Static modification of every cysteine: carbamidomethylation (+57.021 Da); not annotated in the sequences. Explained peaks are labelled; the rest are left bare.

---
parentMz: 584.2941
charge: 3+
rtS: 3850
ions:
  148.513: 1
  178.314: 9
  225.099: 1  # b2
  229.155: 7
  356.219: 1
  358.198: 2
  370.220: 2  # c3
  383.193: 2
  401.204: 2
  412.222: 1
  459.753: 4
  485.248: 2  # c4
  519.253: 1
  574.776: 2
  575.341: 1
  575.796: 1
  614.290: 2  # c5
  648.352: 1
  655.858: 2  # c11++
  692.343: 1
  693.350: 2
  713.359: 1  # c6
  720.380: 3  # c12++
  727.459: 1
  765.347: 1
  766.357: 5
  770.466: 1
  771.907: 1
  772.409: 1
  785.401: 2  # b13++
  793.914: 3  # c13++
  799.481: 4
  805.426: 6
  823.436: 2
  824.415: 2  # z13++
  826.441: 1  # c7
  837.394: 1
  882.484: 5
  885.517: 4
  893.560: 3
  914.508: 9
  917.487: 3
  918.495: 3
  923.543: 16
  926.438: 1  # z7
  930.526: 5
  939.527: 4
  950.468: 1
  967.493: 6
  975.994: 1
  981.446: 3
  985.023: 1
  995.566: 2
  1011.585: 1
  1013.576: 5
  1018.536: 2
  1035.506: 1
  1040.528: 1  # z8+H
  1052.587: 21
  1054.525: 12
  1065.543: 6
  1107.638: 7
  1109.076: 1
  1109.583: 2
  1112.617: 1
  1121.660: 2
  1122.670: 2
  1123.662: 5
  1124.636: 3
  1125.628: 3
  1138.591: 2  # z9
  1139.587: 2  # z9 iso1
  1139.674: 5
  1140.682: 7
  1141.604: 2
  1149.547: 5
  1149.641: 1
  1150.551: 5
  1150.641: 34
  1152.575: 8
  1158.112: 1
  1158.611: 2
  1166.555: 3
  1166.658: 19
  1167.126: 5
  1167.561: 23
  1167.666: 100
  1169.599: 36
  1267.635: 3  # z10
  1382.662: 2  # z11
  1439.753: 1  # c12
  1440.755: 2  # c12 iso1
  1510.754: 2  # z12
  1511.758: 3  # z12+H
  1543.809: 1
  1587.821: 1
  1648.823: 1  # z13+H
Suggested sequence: SHKDEVIKEVQEFY (strong)
Formula: C79H119N19O26
Precursor mass error: +1.8 ppm
Explained intensity: 8%
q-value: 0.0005

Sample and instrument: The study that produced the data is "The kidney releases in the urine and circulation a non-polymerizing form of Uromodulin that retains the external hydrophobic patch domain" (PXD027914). The sample material stems from Homo sapiens. The digest was prepared with chymotrypsin. Fragmentation technique: EThcD.